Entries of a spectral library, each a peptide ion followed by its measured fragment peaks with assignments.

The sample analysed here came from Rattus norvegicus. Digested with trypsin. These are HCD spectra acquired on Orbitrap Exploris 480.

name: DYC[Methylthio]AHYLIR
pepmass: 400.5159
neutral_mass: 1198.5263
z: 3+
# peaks
110.0712 ... 465 <imm(H)>
112.0873 ... 21 <imm(R-17)>
119.0494 ... 30
120.0809 ... 37
122.0092 ... 110
129.1024 ... 25
129.7413 ... 12
135.0686 ... 43
136.0756 ... 556 <imm(Y)>
138.0660 ... 13
145.0434 ... 53
146.0595 ... 59
147.0444 ... 31
153.0228 ... 11
156.1132 ... 15
158.0920 ... 19 <y1-17>
169.2182 ... 12
172.0488 ... 13
175.1187 ... 192 <y1>
175.1363 ... 14
175.5685 ... 12
181.1085 ... 39 <internal AH-28>
183.1492 ... 16
188.0710 ... 61
191.0805 ... 59
192.0773 ... 35
193.0466 ... 93 <internal C[Methylthio]A-28>
199.1811 ... 16
205.0964 ... 16
206.0809 ... 62
209.1034 ... 161 <internal AH>
216.0661 ... 50
221.0412 ... 29 <internal C[Methylthio]A>
233.0921 ... 102
234.0746 ... 24
249.1591 ... 17
251.1024 ... 999 <a2>
254.1118 ... 16
261.0868 ... 39 <b2-18>
271.0687 ... 14
271.1779 ... 36 <y2-17>
273.1353 ... 29 <internal HY-28>
274.0328 ... 12
275.0492 ... 33
279.0983 ... 43 <b2>
279.6615 ... 32
285.0724 ... 25
288.2031 ... 141 <y2>
301.1295 ... 43 <internal HY>
323.0528 ... 39
336.2026 ... 23
339.2041 ... 19
340.0901 ... 31
351.2081 ... 776 <y5^2>
358.1006 ... 167 <internal C[Methylthio]AH>
369.2086 ... 33
386.7263 ... 277 <y6^2>
403.2319 ... 36
404.2263 ... 47
404.7223 ... 21
437.2236 ... 43
452.7164 ... 53 <y7-17^2>
454.7411 ... 14
461.2254 ... 500 <y7^2>
461.8027 ... 22
493.1684 ... 26
500.3549 ... 56
521.1606 ... 29 <internal YC[Methylthio]AH>
537.2472 ... 17
542.7598 ... 32 <y8^2>
546.2844 ... 14
558.3110 ... 14
564.3497 ... 737 <y4>
586.3088 ... 30
634.2523 ... 23
664.4312 ... 11
671.4044 ... 20
684.3778 ... 19 <y5-17>
699.3940 ... 23
701.4080 ... 182 <y5>
772.4481 ... 76 <y6>
921.4307 ... 13
How sure: very strong

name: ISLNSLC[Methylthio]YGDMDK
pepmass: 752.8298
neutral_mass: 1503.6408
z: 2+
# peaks
110.0713 ... 488
120.0809 ... 999
129.1024 ... 428 <y1-18>
130.0653 ... 111
130.0862 ... 218 <y1-17>
136.0757 ... 872 <imm(Y)>
143.1183 ... 136
147.1127 ... 515 <y1>
155.0818 ... 147
157.1342 ... 124
159.0921 ... 367
169.1343 ... 158
171.1133 ... 169
173.1285 ... 328 <a2>
175.1187 ... 363
183.1137 ... 142 <b2-18>
183.1489 ... 622
185.0924 ... 103
185.1289 ... 149
185.1649 ... 106
187.1438 ... 204
190.0529 ... 262
197.1291 ... 157
199.1817 ... 113
200.1389 ... 295
201.0868 ... 101
201.1233 ... 593 <b2>
211.1441 ... 421
213.0866 ... 117
213.1599 ... 120
215.1396 ... 126
227.1036 ... 123
228.1335 ... 256
229.1185 ... 150
233.1302 ... 114
243.1339 ... 99
244.0939 ... 117
249.1238 ... 275
249.1588 ... 104
261.1251 ... 106
268.1660 ... 135
277.1192 ... 109
283.1433 ... 105
301.1885 ... 171
304.0961 ... 182
315.1688 ... 115
319.1064 ... 103
360.1546 ... 212
375.7342 ... 229
378.1695 ... 109
388.2567 ... 104
399.2253 ... 98
565.2265 ... 101 <y5>
616.3664 ... 148
628.3379 ... 109
637.3362 ... 116
637.8297 ... 153
669.2427 ... 152
699.0068 ... 122
699.3311 ... 113
723.3644 ... 204
750.4635 ... 757
773.4255 ... 133
779.4168 ... 129
800.2646 ... 417
801.2813 ... 118
810.3738 ... 279
830.4293 ... 241
831.4081 ... 128
835.4026 ... 132
877.2821 ... 219 <y7>
881.4106 ... 573
884.4736 ... 116
891.4436 ... 136
895.4255 ... 108
913.3468 ... 232
929.4275 ... 135
929.9193 ... 182
930.4363 ... 213
931.4676 ... 128
972.5240 ... 159
987.4623 ... 147
990.3848 ... 98 <y8>
994.5019 ... 390
1017.5272 ... 148
1027.3966 ... 469
1029.4176 ... 142
1077.4208 ... 171 <y9>
1086.5829 ... 152
1107.5773 ... 213
1118.5897 ... 146
1126.4830 ... 117
1157.6115 ... 108
1164.5807 ... 126
1178.5547 ... 155
1191.4456 ... 213 <y10>
1227.5498 ... 153
1230.5952 ... 128
1273.6647 ... 111
1391.6315 ... 147
How sure: very strong